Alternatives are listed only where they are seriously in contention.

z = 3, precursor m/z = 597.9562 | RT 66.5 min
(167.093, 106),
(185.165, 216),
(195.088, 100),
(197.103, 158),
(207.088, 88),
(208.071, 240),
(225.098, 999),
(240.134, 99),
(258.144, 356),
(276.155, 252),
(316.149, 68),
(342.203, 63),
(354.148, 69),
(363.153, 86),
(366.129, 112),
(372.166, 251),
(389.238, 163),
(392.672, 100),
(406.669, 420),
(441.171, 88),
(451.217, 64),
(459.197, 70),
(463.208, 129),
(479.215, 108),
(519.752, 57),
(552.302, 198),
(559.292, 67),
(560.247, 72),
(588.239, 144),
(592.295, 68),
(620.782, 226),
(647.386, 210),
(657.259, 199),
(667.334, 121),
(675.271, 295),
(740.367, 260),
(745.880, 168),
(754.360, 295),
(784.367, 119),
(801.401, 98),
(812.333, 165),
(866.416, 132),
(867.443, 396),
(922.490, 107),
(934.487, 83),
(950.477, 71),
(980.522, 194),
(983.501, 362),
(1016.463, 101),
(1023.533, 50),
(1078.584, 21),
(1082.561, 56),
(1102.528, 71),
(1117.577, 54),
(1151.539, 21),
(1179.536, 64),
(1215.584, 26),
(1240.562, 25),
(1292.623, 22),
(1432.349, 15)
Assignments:
276.155: y_2+ +EK
389.238: y_3+ +L
552.302: y_4+ +Y
667.334: y_5+ +D
754.360: y_6+ +S
867.443: y_7+ +L
980.522: y_8+ +L
1117.577: y_9+ +H
559.292: y_9++
225.098: b_2+ +SH
372.166: b_3+ +F
459.197: b_4+ +S
675.271: b_6+ +SE
812.333: b_7+ +H
406.669: b_7++
463.208: b_8++ +L
519.752: b_9++ +L
1240.562: b_11+ +SD
620.782: b_11++
258.144: y_2-H2O+
207.088: b_2-H2O+
657.259: b_6-H2O+
197.103: a_2+
316.149: internal-LSD
366.129: internal-SDY
441.171: internal-SSEH
479.215: internal-LSDY
Candidate: SHFSSEHLLSDYLEK (near certain)
Error: -0.4 ppm; Intensity explained: 61%; From protein: Sulfhydryl oxidase (LOC106584316, A0A1S3PBL0); Organism: Salmo salar; Observed mass: 1790.847 Da; Order not fixed by the main ion series: S1-H2, S5-E6, E14-K15

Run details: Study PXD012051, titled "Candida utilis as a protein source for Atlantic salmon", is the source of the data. Sample: Salmo salar. Proteins were proteolysed with trypsin. Data acquired on Q Exactive.